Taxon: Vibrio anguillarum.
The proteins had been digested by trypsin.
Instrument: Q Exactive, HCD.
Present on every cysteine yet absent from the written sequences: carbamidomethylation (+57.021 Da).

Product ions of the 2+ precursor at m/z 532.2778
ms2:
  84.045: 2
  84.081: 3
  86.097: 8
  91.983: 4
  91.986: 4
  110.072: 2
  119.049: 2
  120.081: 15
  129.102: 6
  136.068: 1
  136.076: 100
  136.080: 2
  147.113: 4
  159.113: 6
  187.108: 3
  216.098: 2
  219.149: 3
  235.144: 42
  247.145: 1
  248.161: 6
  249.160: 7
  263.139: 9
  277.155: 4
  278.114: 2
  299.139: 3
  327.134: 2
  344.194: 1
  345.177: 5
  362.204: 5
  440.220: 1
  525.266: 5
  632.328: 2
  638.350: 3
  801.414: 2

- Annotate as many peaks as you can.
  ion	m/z
y1	147.113
y2	248.161
y3	362.204
y4	525.266
y5	638.350
y6	801.414
b2	263.139
y1-H2O	129.102
y3-H2O	344.194
y3-NH3	345.177
a2	235.144
internal-NT	216.098
internal-YL-CO	249.160
internal-YL	277.155
internal-YN	278.114
internal-YY-CO	299.139
internal-YY	327.134
internal-YYL	440.220
immonium K-NH3	84.081
immonium L/I	86.097
immonium Y	136.076

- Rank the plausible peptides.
  VYYLYNTK 99%

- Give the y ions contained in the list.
  y1, y2, y3, y4, y5 and y6.

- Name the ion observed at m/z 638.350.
  m/z 638.350 is y5: the last 5 residues (LYNTK), charge 1+.

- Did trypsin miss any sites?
  None present.